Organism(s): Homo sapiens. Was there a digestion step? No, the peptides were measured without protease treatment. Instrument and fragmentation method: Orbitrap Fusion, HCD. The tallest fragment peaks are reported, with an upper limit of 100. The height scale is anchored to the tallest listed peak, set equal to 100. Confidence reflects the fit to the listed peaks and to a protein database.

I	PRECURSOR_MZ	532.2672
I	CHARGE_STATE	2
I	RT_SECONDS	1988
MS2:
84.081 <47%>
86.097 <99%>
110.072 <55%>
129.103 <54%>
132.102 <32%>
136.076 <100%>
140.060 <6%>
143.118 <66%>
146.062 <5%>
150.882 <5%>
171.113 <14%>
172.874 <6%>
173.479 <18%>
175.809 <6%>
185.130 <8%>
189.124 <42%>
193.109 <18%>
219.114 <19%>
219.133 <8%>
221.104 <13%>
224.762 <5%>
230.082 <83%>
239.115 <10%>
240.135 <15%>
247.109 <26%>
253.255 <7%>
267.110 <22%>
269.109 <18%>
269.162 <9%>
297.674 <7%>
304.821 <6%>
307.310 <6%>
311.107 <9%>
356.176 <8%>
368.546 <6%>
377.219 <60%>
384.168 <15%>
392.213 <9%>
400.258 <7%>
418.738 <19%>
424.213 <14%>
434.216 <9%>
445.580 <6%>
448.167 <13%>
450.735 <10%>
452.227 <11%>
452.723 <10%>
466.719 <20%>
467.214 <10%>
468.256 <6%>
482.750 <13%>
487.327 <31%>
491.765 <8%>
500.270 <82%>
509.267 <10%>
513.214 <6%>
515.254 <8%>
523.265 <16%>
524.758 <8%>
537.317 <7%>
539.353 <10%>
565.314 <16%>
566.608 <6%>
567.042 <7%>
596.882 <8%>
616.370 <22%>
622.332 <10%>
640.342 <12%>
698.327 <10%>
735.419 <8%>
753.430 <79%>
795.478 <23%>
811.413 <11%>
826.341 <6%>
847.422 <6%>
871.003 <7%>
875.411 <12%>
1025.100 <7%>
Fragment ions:
y1 +I: 132.10
y2 +G: 189.12
y5 +KGL: 487.33
y6 +E: 616.37
y7 +H: 753.43
y7++: 377.22
y8++ +M(ox): 450.74
b2 +YM(ox): 311.11
b3 +H: 448.17
b7: 875.41
b8++ +G: 466.72
y2-H2O: 171.11
y7-H2O: 735.42
y8-CH4SO++: 418.74
b2-CH4SO: 247.11
b3-CH4SO: 384.17
b4-CH4SO: 513.21
b6-CH4SO: 698.33
b7-CH4SO: 811.41
a7: 847.42
precursor-CH4SO++: 500.27
precursor-H2O++: 523.27
HEKG internal: 452.23
immonium K-NH3: 84.08
immonium L/I: 86.10
immonium H: 110.07
immonium Y: 136.08
Best hit: YM(ox)HEKGLGI (very high)
Modified residues: oxidation on M2; Elemental formula: C47H74N12O14S; Precursor mass error: +2.8 ppm; Matched intensity: 56%; Cleavages seen: 6 of 8; Measured neutral mass: 1062.520 Da